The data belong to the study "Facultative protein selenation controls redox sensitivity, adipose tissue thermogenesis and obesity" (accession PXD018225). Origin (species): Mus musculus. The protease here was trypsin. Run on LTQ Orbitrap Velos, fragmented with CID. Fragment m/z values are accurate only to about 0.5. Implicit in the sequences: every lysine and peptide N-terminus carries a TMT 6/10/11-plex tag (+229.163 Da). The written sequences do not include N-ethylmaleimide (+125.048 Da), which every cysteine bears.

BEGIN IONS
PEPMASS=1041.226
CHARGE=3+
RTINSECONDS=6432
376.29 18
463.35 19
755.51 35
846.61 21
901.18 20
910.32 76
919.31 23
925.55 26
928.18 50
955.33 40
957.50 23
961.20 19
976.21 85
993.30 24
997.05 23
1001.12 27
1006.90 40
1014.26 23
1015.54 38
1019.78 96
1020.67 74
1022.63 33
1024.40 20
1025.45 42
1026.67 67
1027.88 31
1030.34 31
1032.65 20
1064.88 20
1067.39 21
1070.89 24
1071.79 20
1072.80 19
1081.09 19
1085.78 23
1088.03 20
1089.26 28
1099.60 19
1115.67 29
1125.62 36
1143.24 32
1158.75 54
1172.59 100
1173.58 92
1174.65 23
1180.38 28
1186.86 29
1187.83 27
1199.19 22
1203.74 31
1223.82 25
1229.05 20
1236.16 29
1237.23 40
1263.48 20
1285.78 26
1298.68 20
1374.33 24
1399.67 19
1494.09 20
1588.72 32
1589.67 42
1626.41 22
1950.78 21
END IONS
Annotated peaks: 376.29 y1+ | 463.35 y2+ | 919.31 y6+ | 1172.59 y9+ | 1285.78 y10+ | 1070.89 y18++ | 755.51 b7+ | 925.55 b9+ | 1588.72 b16+ | 1024.40 b20++ | 1158.75 b23++ | 1173.58 y9+ 13C
Shortlist:
1) VAGAGAVGLGGDYDGVTM(+15.99)LPVGLEDVSK (good, 90%)
Chemical formula: C131[13C]8H227N31[15N]2O45S
Theoretical neutral mass: 3120.6419 Da
Share of listed intensity explained: 22%
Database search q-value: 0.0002
Protein match: Dipeptidase 1 (Dpep1, P31428)
Location: 293-320
Measured neutral mass: 3120.656 Da
Order not fixed by the main ion series: V1-V7, G8-L9, G11-V16, T17-M18, V21-G22, E24-V26